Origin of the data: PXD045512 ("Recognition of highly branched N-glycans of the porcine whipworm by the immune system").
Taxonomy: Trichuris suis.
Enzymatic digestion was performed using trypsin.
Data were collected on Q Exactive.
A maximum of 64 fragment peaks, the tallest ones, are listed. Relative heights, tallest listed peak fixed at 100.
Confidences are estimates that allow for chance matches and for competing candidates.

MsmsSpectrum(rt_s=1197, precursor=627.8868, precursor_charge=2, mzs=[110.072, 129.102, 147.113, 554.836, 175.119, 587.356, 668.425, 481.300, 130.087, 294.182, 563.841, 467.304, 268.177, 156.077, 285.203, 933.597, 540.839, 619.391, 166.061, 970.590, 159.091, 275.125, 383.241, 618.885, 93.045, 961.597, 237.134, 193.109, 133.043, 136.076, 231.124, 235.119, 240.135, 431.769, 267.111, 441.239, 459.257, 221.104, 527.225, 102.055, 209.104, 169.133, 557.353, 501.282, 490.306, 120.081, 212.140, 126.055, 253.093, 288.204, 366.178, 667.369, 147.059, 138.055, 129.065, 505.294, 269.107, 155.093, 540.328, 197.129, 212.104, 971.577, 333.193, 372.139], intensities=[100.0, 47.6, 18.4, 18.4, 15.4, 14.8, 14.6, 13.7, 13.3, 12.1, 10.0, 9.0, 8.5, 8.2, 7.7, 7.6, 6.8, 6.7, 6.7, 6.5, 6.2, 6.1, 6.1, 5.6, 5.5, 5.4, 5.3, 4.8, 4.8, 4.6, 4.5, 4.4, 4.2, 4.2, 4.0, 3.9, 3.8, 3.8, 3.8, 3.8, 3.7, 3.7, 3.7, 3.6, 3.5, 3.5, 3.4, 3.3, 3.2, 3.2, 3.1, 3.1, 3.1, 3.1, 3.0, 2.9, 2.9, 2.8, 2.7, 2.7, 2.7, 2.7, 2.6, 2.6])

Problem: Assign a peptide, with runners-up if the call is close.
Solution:
#1 KRPSAKPPVFK (0.99)

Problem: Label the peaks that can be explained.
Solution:
147.113  y1
294.182  y2
490.306  y4
587.356  y5
563.841  y10^2+
285.203  b2
540.328  b5
668.425  b6
383.241  b7^2+
431.769  b8^2+
961.597  b9
481.300  b9^2+
554.836  b10^2+
129.102  y1-H2O
130.087  y1-NH3
268.177  b2-NH3
933.597  a9
618.885  p-H2O^2+
120.081  F immonium
619.391  p-H2O^2+ iso1